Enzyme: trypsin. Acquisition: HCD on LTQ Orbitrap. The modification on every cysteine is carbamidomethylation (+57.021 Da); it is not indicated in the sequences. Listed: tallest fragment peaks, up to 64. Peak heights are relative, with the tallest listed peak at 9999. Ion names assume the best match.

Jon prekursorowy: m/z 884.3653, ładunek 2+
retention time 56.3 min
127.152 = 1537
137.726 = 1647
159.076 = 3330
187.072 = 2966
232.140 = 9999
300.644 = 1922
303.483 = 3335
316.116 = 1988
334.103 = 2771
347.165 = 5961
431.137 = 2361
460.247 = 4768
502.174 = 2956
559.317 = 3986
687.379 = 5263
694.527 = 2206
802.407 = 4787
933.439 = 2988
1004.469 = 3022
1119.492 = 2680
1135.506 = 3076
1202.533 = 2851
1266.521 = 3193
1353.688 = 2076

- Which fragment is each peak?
  a2 159.08
b2 187.07
y2 232.14
b3 316.12
internal DAM[Oxidation] 334.10
y3 347.17
b4 431.14
y4 460.25
b5 502.17
y5 559.32
y7 687.38
y8 802.41
y9 933.44
y10 1004.47
y11 1119.49
y12-64 1202.53
y12 1266.52

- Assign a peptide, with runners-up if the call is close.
  DAEDAM[Oxidation]DAMDGAVLDGR - 99%

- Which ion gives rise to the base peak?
  Ion: y2. m/z: 232.140. Corresponds to the last 2 residues (GR), charge 1+.

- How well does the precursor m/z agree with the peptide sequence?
  The calculated value is m/z 884.3616, and the resulting error is +4.1 ppm.

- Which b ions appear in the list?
  b2, b3, b4 and b5.

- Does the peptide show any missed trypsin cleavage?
  It has none.